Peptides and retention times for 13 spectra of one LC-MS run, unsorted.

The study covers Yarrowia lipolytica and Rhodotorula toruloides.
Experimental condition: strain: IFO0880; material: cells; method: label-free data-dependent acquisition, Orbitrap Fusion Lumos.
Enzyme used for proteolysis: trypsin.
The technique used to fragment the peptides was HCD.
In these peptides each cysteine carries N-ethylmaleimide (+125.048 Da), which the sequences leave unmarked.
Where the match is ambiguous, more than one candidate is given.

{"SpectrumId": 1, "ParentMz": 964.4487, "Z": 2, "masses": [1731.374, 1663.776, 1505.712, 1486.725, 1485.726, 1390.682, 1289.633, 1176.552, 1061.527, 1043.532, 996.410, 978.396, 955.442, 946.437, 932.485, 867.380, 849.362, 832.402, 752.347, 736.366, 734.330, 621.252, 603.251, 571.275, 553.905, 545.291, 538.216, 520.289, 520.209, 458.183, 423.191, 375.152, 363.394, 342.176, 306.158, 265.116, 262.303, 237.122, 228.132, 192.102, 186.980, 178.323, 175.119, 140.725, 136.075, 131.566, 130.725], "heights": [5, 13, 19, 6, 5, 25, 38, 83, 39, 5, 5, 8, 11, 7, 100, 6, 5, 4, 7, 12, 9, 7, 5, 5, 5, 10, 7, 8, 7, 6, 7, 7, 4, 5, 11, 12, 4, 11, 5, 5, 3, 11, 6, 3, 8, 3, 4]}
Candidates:
- YTGTDTLDEPVSETIMR	0.99
Peak labels: Y immonium = 136.075, y1 = 175.119, a2 = 237.122, b2 = 265.116, y2 = 306.158, internal-TGTD = 375.152, b4 = 423.191, b5-H2O = 520.209, y4 = 520.289, b5 = 538.216, b6-H2O = 621.252, b7-H2O = 734.330, y6 = 736.366, b7 = 752.347, y15^2+ = 832.402, b8-H2O = 849.362, b8 = 867.380, y8 = 932.485, p-H2O^2+ = 955.442, b9-H2O = 978.396, b9 = 996.410, y9-H2O = 1043.532, y9 = 1061.527, y10 = 1176.552, y11 = 1289.633, y12 = 1390.682, y13 = 1505.712, y15 = 1663.776
Recorded at 61.9 min

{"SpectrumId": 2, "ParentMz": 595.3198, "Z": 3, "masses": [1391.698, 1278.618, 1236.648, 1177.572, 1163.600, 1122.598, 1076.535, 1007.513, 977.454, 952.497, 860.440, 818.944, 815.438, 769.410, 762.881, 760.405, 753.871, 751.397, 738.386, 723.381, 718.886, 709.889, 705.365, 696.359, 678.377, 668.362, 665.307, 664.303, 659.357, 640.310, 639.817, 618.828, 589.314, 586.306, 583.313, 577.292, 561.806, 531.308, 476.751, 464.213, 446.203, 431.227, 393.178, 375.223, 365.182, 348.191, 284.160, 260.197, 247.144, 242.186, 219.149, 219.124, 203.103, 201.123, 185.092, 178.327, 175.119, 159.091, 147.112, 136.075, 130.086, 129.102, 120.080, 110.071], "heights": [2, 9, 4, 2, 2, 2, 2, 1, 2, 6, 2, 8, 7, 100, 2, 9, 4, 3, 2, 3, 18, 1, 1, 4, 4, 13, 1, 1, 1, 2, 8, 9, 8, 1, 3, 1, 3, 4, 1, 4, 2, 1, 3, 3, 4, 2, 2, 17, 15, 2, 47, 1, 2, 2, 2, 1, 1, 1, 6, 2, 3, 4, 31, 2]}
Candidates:
- FVTTVNGLHHFGVDLK	0.99
Peak labels: H immonium = 110.071, F immonium = 120.080, y1-H2O = 129.102, y1-NH3 = 130.086, y1 = 147.112, internal-TT-H2O = 185.092, internal-VT = 201.123, internal-TT = 203.103, a2 = 219.149, y2-H2O = 242.186, b2 = 247.144, y2 = 260.197, b3 = 348.191, y3 = 375.223, b4-H2O = 431.227, y8^2+ = 476.751, y5 = 531.308, y10^2+ = 561.806, p-H2O^3+ = 589.314, y11^2+ = 618.828, y12-H2O^2+ = 659.357, y12^2+ = 668.362, y6 = 678.377, b13-H2O^2+ = 696.359, b13^2+ = 705.365, y13^2+ = 718.886, b14-H2O^2+ = 753.871, y14-H2O^2+ = 760.405, b14^2+ = 762.881, y14^2+ = 769.410, y7 = 815.438, y15^2+ = 818.944, y8 = 952.497, y10 = 1122.598, y11 = 1236.648
Recorded at 58.9 min

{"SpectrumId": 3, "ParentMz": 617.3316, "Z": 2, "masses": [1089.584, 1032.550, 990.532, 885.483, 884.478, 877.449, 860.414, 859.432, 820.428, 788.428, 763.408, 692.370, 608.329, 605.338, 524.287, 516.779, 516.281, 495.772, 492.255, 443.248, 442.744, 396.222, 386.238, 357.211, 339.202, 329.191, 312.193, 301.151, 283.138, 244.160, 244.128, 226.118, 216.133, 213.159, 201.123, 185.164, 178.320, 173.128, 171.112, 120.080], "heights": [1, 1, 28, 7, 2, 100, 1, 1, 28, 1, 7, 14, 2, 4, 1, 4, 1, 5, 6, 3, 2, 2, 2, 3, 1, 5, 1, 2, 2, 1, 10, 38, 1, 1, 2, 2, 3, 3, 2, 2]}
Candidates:
- GSVLGGASLYGPR	0.99
Peak labels: internal-LG = 171.112, internal-SL-CO = 173.128, internal-VL-CO = 185.164, internal-SL = 201.123, internal-VL = 213.159, a3 = 216.133, b3-H2O = 226.118, b3 = 244.128, y3 = 329.191, b4-H2O = 339.202, b4 = 357.211, b5-H2O = 396.222, y4 = 492.255, y10^2+ = 495.772, y5 = 605.338, p-H2O^2+ = 608.329, y6 = 692.370, y7 = 763.408, y8 = 820.428, y9-H2O = 859.432, y9 = 877.449, y10 = 990.532
Recorded at 52.5 min

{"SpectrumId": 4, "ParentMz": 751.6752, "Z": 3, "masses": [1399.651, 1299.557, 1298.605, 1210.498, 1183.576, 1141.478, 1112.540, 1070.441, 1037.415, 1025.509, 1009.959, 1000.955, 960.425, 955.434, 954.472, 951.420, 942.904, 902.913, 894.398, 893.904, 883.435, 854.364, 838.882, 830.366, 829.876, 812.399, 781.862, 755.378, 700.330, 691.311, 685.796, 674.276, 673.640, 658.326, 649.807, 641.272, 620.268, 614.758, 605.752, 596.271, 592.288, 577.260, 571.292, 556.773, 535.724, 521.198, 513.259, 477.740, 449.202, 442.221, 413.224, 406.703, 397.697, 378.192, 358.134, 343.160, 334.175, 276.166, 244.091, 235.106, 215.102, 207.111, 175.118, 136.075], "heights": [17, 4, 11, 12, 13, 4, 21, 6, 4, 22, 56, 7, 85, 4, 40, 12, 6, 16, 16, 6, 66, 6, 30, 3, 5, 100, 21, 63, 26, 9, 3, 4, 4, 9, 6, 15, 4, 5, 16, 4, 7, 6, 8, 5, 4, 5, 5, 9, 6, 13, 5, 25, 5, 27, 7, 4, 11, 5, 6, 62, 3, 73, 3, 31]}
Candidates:
- AYVDQNYTDASAAAGPSGTHTR	0.99
Peak labels: Y immonium = 136.075, y1 = 175.118, a2 = 207.111, internal-VD = 215.102, b2 = 235.106, internal-DQ = 244.091, y2 = 276.166, b3 = 334.175, internal-VDQ = 343.160, internal-DQN = 358.134, y7^2+ = 378.192, y8-H2O^2+ = 397.697, y8^2+ = 406.703, y3 = 413.224, y9^2+ = 442.221, b4 = 449.202, y10^2+ = 477.740, y11^2+ = 513.259, internal-DQNY = 521.198, y12^2+ = 556.773, y5 = 571.292, b5 = 577.260, y13^2+ = 592.288, y14^2+ = 649.807, y6 = 658.326, y20^3+ = 673.640, b6-NH3 = 674.276, y15^2+ = 700.330, y7 = 755.378, y16^2+ = 781.862, y8 = 812.399, y17-H2O^2+ = 829.876, y17-NH3^2+ = 830.366, y17^2+ = 838.882, b7 = 854.364, y9 = 883.435, y18-H2O^2+ = 893.904, y18-NH3^2+ = 894.398, y18^2+ = 902.913, y19-H2O^2+ = 951.420, y10 = 954.472, y19^2+ = 960.425, y20-H2O^2+ = 1000.955, y20^2+ = 1009.959, y11 = 1025.509, b9 = 1070.441, y12 = 1112.540, b10 = 1141.478, y13 = 1183.576, b11-H2O = 1210.498, y14 = 1298.605, y15 = 1399.651
Recorded at 34.0 min

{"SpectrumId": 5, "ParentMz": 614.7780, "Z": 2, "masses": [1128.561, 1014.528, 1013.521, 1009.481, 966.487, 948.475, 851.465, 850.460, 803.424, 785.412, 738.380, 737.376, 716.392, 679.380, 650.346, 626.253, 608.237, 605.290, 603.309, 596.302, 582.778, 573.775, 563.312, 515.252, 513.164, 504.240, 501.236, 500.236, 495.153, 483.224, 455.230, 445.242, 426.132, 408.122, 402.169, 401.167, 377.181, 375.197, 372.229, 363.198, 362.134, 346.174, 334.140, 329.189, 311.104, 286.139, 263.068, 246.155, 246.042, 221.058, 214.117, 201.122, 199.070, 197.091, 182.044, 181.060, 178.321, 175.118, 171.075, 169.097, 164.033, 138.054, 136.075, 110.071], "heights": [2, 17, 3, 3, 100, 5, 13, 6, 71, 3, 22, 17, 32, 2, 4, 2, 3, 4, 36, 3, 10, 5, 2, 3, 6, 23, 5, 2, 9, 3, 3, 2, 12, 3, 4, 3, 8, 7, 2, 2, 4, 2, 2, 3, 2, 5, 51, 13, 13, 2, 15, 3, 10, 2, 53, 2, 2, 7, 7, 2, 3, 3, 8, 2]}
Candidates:
- DM[+15.9949]YSLVEEAR	0.99
Peak labels: Y immonium = 136.075, y1 = 175.118, b2-CH4SO = 199.070, internal-SL = 201.122, y2 = 246.155, b2 = 263.068, internal-M[+15.9949]Y = 311.104, b3-CH4SO = 362.134, y3 = 375.197, b3-H2O = 408.122, b3 = 426.132, b4-H2O = 495.153, y4 = 504.240, b4 = 513.164, p-CH4SO^2+ = 582.778, y5 = 603.309, b5-H2O = 608.237, b5 = 626.253, y6 = 716.392, y7-H2O = 785.412, y7 = 803.424, y8-H2O = 948.475, y8 = 966.487
Likely co-fragmented peptide: VNYLSSSLSTR (2+), giving b2 = 214.117, y3 = 363.198, b3 = 377.181, y5 = 563.312, y6 = 650.346, y7 = 737.376, y8 = 850.460, y9 = 1013.521
Recorded at 46.0 min

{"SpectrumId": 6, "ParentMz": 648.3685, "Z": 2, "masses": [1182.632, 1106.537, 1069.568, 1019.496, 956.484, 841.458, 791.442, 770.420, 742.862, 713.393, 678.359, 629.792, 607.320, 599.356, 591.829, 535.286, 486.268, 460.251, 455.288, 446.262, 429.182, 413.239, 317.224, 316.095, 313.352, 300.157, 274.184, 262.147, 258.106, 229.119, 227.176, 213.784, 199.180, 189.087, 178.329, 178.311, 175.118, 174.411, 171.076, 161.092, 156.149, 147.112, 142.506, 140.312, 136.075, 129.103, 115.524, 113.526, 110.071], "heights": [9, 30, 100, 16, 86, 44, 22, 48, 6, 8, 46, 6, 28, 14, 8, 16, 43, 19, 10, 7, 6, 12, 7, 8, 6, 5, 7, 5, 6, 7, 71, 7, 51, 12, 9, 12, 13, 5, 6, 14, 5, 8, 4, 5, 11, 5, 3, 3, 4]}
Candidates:
- ILLDAGNLPVDR	0.99
Peak labels: y1 = 175.118, a2 = 199.180, b2 = 227.176, internal-LD = 229.119, internal-LDA = 300.157, internal-LLDA = 413.239, b4 = 455.288, y4 = 486.268, y10^2+ = 535.286, y11^2+ = 591.829, y5 = 599.356, y6 = 713.393, y7 = 770.420, y8 = 841.458, y9 = 956.484, y10 = 1069.568
Recorded at 65.6 min

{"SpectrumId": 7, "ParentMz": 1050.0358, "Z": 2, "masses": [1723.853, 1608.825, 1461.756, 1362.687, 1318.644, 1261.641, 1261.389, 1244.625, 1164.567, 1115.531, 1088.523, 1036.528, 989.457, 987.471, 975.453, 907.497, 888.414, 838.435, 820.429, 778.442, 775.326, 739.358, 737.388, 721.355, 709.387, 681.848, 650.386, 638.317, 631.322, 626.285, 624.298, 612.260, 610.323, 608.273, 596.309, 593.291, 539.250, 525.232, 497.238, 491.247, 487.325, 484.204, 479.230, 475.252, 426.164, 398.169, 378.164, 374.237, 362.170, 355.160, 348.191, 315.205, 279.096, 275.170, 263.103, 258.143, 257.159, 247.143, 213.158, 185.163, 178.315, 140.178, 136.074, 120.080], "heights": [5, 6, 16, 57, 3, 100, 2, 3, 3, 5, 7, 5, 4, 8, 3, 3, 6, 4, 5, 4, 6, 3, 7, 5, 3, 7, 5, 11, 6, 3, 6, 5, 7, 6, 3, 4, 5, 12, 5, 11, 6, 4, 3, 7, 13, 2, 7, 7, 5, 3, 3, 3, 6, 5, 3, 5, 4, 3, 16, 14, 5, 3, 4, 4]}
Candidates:
- IVYDFVTPQEEQYLVQK	0.99
Peak labels: F immonium = 120.080, Y immonium = 136.074, a2 = 185.163, b2 = 213.158, internal-FV = 247.143, y2-H2O = 257.159, y2-NH3 = 258.143, internal-DF = 263.103, y2 = 275.170, internal-YD = 279.096, internal-FVT = 348.191, internal-PQE = 355.160, internal-DFV = 362.170, y3 = 374.237, internal-VYD = 378.164, internal-YDF = 426.164, internal-PQEE = 484.204, y4 = 487.325, b4 = 491.247, internal-VYDF = 525.232, a5 = 610.323, internal-PQEEQ = 612.260, y10^2+ = 631.322, b5 = 638.317, y5 = 650.386, y11^2+ = 681.848, a6 = 709.387, b6 = 737.388, internal-PQEEQY = 775.326, y6 = 778.442, b7-H2O = 820.429, b7 = 838.435, y7 = 907.497, y8 = 1036.528, y10-NH3 = 1244.625, y10 = 1261.641, y11 = 1362.687, y12 = 1461.756, y13 = 1608.825, y14 = 1723.853
Recorded at 74.2 min

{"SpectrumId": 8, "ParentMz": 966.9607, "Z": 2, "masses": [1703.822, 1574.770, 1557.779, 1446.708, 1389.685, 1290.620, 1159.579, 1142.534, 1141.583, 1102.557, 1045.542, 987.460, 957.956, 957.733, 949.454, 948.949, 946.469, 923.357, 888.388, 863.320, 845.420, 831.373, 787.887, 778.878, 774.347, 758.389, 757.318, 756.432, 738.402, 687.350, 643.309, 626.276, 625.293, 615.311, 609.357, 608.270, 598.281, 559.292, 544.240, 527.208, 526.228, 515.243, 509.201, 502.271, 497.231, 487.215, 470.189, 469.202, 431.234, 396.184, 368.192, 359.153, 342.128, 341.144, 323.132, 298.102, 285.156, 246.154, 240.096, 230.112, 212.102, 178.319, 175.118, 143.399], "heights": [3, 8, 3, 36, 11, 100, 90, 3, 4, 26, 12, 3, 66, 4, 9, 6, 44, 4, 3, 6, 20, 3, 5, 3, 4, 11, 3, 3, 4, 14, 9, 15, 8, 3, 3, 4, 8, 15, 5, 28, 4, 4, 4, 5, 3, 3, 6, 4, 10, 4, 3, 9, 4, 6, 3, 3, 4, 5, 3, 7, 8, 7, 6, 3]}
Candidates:
- QTEQGVMGGVTSAQGAGQAR	0.99
Peak labels: y1 = 175.118, b2-H2O = 212.102, b2 = 230.112, y2 = 246.154, internal-QGV = 285.156, b3-H2O = 341.144, b3-NH3 = 342.128, b3 = 359.153, y4 = 431.234, b4-H2O = 469.202, b4-NH3 = 470.189, b4 = 487.215, y5 = 502.271, b5-H2O = 526.228, b5-NH3 = 527.208, b5 = 544.240, y6 = 559.292, a6 = 615.311, b6-H2O = 625.293, b6-NH3 = 626.276, b6 = 643.309, y7 = 687.350, b7-NH3 = 757.318, y8 = 758.389, b7 = 774.347, y17-H2O^2+ = 778.878, y17^2+ = 787.887, b8 = 831.373, y9 = 845.420, b9 = 888.388, y10 = 946.469, p-H2O^2+ = 957.956, b10 = 987.460, y11 = 1045.542, y12 = 1102.557, y13-H2O = 1141.583, y13 = 1159.579, y14 = 1290.620, y15 = 1389.685, y16 = 1446.708, y17 = 1574.770, y18 = 1703.822
Recorded at 36.4 min

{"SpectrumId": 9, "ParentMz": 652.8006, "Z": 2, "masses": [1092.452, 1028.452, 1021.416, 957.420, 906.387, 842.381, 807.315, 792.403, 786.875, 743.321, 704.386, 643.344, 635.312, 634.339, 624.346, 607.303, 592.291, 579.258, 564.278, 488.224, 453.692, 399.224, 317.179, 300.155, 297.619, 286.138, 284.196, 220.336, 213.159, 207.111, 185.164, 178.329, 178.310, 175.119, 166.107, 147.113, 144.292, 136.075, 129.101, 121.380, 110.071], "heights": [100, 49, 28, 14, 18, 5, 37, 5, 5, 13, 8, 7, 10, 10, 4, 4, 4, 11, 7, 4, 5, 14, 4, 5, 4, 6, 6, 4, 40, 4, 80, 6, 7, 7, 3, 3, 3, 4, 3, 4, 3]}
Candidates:
- VIADVCEQM[+15.9949]R	0.99
Peak labels: y1 = 175.119, a2 = 185.164, b2 = 213.159, b3 = 284.196, internal-ADV = 286.138, internal-IAD = 300.155, b4 = 399.224, y6^2+ = 453.692, y4 = 579.258, y5-CH4SO = 743.321, y5 = 807.315, y6-CH4SO = 842.381, y6 = 906.387, y7 = 1021.416, y8-CH4SO = 1028.452, y8 = 1092.452
Recorded at 44.2 min

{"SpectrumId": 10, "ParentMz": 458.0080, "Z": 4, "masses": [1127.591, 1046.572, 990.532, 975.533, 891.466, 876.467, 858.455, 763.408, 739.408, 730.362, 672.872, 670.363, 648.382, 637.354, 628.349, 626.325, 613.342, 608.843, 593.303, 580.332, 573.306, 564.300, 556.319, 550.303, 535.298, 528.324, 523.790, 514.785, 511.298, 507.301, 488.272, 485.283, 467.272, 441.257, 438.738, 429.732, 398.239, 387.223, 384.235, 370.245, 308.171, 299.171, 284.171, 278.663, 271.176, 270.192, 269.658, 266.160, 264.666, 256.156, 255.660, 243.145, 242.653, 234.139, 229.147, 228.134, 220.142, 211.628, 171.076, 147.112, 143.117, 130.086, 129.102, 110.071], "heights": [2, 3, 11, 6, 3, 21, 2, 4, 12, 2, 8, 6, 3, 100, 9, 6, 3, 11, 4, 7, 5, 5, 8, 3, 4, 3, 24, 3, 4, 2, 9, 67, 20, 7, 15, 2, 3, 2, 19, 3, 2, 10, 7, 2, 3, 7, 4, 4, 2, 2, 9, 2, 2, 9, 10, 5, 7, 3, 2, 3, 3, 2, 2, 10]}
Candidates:
- RLNTAGGLAVHLDQVHK	0.99
Peak labels: H immonium = 110.071, y1-H2O = 129.102, y1-NH3 = 130.086, y1 = 147.112, internal-LN = 228.134, b4-H2O^2+ = 234.139, b4^2+ = 243.145, y4^2+ = 256.156, y2-H2O = 266.160, b5-H2O^2+ = 269.658, b2 = 270.192, b5^2+ = 278.663, y2 = 284.171, internal-AGGL = 299.171, internal-AVH = 308.171, b3 = 384.235, y10^3+ = 387.223, y7-H2O^2+ = 429.732, y7^2+ = 438.738, b4-H2O = 467.272, b4 = 485.283, y8^2+ = 488.272, y4 = 511.298, y9-H2O^2+ = 514.785, y9^2+ = 523.790, a5 = 528.324, b5 = 556.319, y10^2+ = 580.332, y11^2+ = 608.843, b6 = 613.342, y5 = 626.325, y12-H2O^2+ = 628.349, y12^2+ = 637.354, b7 = 670.363, y13^2+ = 672.872, y6 = 739.408, y7-H2O = 858.455, y7 = 876.467, y8 = 975.533, y9 = 1046.572
Recorded at 40.5 min

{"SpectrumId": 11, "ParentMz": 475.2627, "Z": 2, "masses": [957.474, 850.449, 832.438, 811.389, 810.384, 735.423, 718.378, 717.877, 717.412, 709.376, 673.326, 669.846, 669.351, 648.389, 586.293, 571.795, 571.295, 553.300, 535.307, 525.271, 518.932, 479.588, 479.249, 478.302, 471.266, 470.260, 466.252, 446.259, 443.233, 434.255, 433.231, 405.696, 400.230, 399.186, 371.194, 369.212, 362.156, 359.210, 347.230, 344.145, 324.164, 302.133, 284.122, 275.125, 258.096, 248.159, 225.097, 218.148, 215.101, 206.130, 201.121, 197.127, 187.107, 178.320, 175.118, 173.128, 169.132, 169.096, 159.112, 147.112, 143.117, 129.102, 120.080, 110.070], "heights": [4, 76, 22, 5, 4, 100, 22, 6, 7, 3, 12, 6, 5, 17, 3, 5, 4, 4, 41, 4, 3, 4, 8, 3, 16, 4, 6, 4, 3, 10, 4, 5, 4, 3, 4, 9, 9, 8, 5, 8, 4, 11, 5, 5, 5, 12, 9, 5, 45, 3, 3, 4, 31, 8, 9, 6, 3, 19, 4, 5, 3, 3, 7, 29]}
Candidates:
- VDSLTSVTK	0.99
Peak labels: y1-H2O = 129.102, y1 = 147.112, internal-SL-CO = 173.128, a2 = 187.107, internal-SL = 201.121, b2 = 215.101, y2 = 248.159, b3-H2O = 284.122, b3 = 302.133, y3 = 347.230, y7-H2O^2+ = 359.210, y4 = 434.255, p-H2O^2+ = 466.252, y5 = 535.307, y6 = 648.389, y7-H2O = 717.412, y7 = 735.423, y8-H2O = 832.438, y8 = 850.449
Recorded at 32.4 min

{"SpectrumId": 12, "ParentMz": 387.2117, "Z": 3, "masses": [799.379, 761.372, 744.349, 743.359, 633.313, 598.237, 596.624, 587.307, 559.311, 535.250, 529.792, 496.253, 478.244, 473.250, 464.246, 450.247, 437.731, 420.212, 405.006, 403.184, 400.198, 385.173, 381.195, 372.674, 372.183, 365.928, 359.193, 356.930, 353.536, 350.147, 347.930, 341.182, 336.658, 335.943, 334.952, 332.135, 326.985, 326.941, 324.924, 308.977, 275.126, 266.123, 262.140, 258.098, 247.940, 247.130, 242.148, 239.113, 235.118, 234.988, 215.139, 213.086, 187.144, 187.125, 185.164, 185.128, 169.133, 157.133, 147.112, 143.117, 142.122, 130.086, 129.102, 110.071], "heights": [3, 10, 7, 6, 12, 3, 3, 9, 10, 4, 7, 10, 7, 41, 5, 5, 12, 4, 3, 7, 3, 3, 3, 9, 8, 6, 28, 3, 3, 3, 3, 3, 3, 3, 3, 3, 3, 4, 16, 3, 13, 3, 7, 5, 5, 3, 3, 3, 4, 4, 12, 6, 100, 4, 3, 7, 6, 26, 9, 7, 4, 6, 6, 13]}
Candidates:
- TLALQHHPDK	0.99
Peak labels: H immonium = 110.071, y1-H2O = 129.102, y1-NH3 = 130.086, y1 = 147.112, internal-LA-CO = 157.133, internal-LA = 185.128, a2 = 187.144, internal-PD = 213.086, b2 = 215.139, internal-HP = 235.118, internal-LQ = 242.148, internal-HH-CO = 247.130, y2 = 262.140, internal-QH = 266.123, internal-HH = 275.126, y3-H2O = 341.182, internal-HPD = 350.147, y3 = 359.193, y6-H2O^2+ = 372.183, y6-NH3^2+ = 372.674, internal-QHH = 403.184, y7^2+ = 437.731, internal-ALQH = 450.247, y8-H2O^2+ = 464.246, y8^2+ = 473.250, y4-H2O = 478.244, y4 = 496.253, y9^2+ = 529.792, y5 = 633.313, y6-H2O = 743.359, y6-NH3 = 744.349, y6 = 761.372
Recorded at 16.5 min

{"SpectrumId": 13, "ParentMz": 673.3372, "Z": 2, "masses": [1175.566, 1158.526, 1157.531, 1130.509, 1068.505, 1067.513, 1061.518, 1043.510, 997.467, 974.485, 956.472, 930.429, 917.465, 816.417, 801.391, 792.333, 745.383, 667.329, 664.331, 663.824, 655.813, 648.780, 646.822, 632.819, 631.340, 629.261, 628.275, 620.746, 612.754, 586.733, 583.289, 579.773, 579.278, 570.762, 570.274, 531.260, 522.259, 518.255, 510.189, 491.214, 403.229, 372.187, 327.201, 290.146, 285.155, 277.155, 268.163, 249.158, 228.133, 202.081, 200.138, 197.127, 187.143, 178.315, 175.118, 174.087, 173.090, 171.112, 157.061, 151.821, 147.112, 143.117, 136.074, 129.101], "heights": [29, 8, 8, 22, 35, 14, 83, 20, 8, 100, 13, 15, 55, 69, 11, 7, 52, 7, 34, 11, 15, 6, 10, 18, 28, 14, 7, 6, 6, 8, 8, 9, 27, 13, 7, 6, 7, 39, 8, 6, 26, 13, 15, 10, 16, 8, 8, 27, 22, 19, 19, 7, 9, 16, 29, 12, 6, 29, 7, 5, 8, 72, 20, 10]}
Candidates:
- GLNSGTANIDLDR	0.99
Peak labels: a2 = 143.117, b2 = 171.112, internal-TA = 173.090, internal-NS-CO = 174.087, y1 = 175.118, internal-LN-CO = 200.138, internal-NS = 202.081, internal-LN = 228.133, b3 = 285.155, y2 = 290.146, b4 = 372.187, y3 = 403.229, y4 = 518.255, y10-H2O^2+ = 522.259, y10^2+ = 531.260, y11-H2O^2+ = 579.278, y11-NH3^2+ = 579.773, b7-H2O = 583.289, y5 = 631.340, p-H2O^2+ = 664.331, y6 = 745.383, y7 = 816.417, y8 = 917.465, y9-H2O = 956.472, y9 = 974.485, y10-H2O = 1043.510, y10 = 1061.518, y11-NH3 = 1158.526, y11 = 1175.566
Recorded at 44.1 min